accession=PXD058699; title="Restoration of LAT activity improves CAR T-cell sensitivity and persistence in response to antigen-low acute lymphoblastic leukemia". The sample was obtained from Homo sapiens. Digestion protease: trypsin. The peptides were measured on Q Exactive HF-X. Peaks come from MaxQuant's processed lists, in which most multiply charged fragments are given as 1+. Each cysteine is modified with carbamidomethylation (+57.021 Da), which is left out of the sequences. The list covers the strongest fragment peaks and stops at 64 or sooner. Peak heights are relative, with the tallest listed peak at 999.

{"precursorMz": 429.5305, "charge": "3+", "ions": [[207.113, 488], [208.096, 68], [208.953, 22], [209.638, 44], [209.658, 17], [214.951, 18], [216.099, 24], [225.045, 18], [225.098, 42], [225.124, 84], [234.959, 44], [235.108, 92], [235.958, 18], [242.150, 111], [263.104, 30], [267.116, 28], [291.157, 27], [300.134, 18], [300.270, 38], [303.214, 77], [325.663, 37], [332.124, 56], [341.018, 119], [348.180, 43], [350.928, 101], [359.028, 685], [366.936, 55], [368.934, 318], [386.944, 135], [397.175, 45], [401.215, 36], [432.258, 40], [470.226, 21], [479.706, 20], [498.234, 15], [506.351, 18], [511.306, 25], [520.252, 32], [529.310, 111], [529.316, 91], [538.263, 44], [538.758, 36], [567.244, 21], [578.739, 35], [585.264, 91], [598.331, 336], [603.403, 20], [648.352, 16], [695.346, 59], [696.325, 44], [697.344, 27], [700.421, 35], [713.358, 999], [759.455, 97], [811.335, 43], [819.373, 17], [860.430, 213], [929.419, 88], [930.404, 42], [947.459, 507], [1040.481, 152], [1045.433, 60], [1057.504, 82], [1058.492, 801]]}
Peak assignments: b(2)-NH3 225.124, b(2) 242.150, y(2) 303.214, y(3) 432.258, y(7)^2+ 479.706, y(4) 529.310, y(9)-H3PO4^2+ 538.263, y(9)-NH3^2+ 578.739, y(5)-H3PO4 598.331, y(6)-H3PO4 713.358, y(6) 811.335, y(7)-H3PO4 860.430, y(8)-H3PO4 947.459, y(8) 1045.433
Sequence: LQSFDS[+79.9663]PERK
Conf.: near certain
PTMs: phosphorylation on S6 | Monoisotopic mass: 1285.5704 Da | Error: -0.6 ppm | Matched intensity: 37% | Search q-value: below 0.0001 | Taxon: Homo sapiens | Order not shown by the fragments: L1-Q2, D5-S6, R9-K10